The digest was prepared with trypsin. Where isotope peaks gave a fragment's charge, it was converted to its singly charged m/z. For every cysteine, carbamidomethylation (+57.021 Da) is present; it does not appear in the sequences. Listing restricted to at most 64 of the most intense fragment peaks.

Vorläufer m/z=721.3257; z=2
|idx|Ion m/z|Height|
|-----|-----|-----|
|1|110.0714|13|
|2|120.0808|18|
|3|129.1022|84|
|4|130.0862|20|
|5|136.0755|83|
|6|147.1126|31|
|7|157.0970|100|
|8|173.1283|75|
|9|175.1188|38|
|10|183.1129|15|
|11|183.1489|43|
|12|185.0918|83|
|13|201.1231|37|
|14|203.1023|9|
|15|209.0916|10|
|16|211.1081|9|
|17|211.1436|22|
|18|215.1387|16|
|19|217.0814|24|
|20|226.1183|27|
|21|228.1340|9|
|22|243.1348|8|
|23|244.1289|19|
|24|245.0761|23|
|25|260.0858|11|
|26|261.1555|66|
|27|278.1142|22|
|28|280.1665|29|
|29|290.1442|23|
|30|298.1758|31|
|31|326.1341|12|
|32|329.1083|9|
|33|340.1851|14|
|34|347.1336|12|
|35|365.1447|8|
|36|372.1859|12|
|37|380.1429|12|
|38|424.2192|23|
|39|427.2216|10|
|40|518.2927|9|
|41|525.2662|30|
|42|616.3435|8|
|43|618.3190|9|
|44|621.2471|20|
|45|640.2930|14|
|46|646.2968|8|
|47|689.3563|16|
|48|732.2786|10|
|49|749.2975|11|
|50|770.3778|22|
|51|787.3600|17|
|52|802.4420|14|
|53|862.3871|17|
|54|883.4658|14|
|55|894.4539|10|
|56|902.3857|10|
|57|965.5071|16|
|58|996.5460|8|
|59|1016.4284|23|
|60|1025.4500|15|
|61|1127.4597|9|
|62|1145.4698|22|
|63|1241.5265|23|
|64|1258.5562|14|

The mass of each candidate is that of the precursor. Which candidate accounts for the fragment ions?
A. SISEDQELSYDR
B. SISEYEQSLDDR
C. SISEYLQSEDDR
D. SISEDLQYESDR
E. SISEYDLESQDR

(C)

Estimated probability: 99%
Fragment assignments:
imm. Y 136.0755
a2 173.1283
y1 175.1188
b2-H2O 183.1129
b2 201.1231
y2 290.1442
internal-SEY 380.1429
y5 621.2471
y6-NH3 732.2786
y6 749.2975
y7 862.3871
y8 1025.4500
y10 1241.5265